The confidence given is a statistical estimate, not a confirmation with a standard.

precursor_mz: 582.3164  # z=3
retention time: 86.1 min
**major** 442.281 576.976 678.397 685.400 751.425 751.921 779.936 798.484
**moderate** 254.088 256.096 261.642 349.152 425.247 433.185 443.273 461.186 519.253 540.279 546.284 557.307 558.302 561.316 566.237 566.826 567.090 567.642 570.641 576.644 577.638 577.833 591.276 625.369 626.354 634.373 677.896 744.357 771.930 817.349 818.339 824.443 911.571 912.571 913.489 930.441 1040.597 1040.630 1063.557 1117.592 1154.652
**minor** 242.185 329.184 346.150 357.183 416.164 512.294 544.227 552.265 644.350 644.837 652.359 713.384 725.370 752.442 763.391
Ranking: {"WGFSINELLKDPIGR": "secure"}
Modified residues: none | Chemical formula: C81H125N21O22 | Cleavages seen: 10 of 14
Explained peaks: y4 = 442.281, y5 = 557.307, y6 = 685.400, y7 = 798.484, y8 = 911.571, y10 = 1154.652, y10++ = 577.833, y11++ = 634.373, y12++ = 677.896, y13++ = 751.425, y14++ = 779.936, y4-NH3 = 425.247, y5-NH3 = 540.279, y9-NH3++ = 512.294, y11-H2O++ = 625.369, b7-NH3 = 817.349, b8-NH3 = 930.441, p-NH3+++ = 576.644, internal LK = 242.185, y13++ isotope = 751.921

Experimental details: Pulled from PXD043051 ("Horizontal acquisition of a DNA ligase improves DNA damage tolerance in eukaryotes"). Taxonomy: Adineta vaga. Sample conditions: material: whole animal soluble protein extract. The protein sample was treated with trypsin for digestion. Measured on timsTOF Pro.